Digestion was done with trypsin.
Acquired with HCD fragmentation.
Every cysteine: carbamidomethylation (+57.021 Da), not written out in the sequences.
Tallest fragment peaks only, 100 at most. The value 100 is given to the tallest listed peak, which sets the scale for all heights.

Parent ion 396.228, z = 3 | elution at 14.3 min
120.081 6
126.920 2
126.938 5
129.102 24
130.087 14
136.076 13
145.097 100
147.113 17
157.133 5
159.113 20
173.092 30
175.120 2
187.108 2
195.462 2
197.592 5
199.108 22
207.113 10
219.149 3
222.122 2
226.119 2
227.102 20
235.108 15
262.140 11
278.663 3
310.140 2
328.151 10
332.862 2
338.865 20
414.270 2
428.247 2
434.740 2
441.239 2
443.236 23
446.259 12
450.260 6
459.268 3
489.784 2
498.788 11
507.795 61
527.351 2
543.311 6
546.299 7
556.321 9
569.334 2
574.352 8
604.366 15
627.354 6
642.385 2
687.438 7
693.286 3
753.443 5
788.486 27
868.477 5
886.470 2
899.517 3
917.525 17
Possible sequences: {"TAPETLKAIDK": 0.99}
Modifications: none
Formula: C52H91N13O18
Share of listed intensity explained: 70%
Bonds covered: 9 of 10
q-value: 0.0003
Neutral mass: 1185.662 Da
Order not shown by the fragments: A8-I9
Fragment annotation:
a2+ 145.097
y9++ 507.795
b2+ 173.092
y7+ 788.486
y1-H2O+ 129.102
internal-PE-CO 199.108
y9+++ 338.865
internal-PE 227.102
y1+ 147.113
y8+ 917.525
y1-NH3+ 130.087
y4+ 446.259
y2+ 262.140
y9-H2O++ 498.788
internal-PET 328.151
y5+ 574.352
y6+ 687.438
y10++ 543.311
y8-H2O++ 450.260
y8++ 459.268
y8-H2O+ 899.517
internal-PET-H2O 310.140
internal-TLKA 414.270
y4-H2O+ 428.247